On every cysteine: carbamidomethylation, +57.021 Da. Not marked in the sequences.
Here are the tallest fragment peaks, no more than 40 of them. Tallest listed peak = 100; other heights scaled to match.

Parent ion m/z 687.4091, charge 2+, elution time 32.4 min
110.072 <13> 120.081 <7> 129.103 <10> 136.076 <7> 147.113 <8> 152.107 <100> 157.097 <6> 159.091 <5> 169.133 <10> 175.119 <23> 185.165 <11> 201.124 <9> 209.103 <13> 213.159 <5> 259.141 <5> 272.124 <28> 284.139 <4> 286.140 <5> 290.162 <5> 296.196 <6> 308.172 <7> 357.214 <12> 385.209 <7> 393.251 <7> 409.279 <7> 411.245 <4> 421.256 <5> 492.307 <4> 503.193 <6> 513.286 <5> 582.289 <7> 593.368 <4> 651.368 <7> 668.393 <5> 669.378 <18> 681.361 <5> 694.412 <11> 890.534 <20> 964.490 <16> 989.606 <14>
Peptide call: VGDIVK[Crotonyl]TTVFVK [firm, 99%]
Error: +5.1 ppm | Share of listed intensity explained: 32% | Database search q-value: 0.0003 | Protein: 2-iminobutanoate/2-iminopropanoate deaminase (ridA, P0AF93) | Position in protein: 68-79 | Order not shown by the fragments: V1-G2, T8-V9, F10-V11
Fragment assignments: immonium F = 120.081; a(2) = 129.103; y(1) = 147.113; b(2) = 157.097; b(3) = 272.124; int(GDI) = 286.140; a(4) = 357.214; b(4) = 385.209; y(3) = 393.251; int(IVK[Crotonyl]) = 409.279; y(5) = 593.368; y(6) = 694.412; y(7) = 890.534; y(8) = 989.606

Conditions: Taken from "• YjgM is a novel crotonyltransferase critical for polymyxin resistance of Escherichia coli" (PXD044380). The sample was obtained from Escherichia coli. Sample details: material: whole-cell protein; genotype: wild type; extract: crotonyl-lysine peptide enrichment. Digestion enzyme: trypsin. MS instrument: Q Exactive | fragmentation: HCD.